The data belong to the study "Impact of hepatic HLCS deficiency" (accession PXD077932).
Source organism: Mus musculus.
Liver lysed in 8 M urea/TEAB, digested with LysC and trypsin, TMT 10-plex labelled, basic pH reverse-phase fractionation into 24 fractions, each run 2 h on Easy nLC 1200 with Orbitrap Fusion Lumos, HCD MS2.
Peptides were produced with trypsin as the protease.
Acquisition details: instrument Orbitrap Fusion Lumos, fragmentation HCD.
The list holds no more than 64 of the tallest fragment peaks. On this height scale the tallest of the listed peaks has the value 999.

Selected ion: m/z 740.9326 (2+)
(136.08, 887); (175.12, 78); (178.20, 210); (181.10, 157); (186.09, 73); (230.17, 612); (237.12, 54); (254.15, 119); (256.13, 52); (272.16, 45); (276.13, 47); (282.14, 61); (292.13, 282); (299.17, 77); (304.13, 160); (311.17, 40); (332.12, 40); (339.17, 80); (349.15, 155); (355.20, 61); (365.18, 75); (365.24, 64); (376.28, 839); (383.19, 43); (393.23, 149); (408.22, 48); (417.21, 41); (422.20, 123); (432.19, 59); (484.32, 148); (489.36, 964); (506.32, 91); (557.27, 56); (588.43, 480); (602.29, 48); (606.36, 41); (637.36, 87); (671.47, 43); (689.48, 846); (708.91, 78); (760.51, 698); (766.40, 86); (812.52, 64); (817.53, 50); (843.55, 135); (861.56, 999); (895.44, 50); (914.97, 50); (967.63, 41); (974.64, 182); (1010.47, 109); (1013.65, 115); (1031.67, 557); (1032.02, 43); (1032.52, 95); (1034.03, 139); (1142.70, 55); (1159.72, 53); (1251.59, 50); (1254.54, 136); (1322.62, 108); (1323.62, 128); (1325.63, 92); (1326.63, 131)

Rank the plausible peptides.
GTYQGLTATVLK[TMT6plex] (99%)

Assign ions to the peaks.
m/z 861.56: y6
m/z 489.36: y2
m/z 136.08: imm. Y
m/z 689.48: y4
m/z 376.28: y1
m/z 760.51: y5
m/z 230.17: tag ion
m/z 1031.67: y8
m/z 588.43: y3
m/z 292.13: internal-YQ
m/z 974.64: y7
m/z 304.13: b3-H2O
m/z 349.15: internal-YQG
m/z 843.55: y6-H2O
m/z 254.15: internal-GLT-H2O
m/z 1013.65: y8-H2O
m/z 299.17: internal-QGL
m/z 186.09: internal-QG
m/z 432.19: b4-H2O
m/z 1142.70: y9-NH3
m/z 1159.72: y9
m/z 602.29: b6-H2O
m/z 272.16: internal-GLT
m/z 671.47: y4-H2O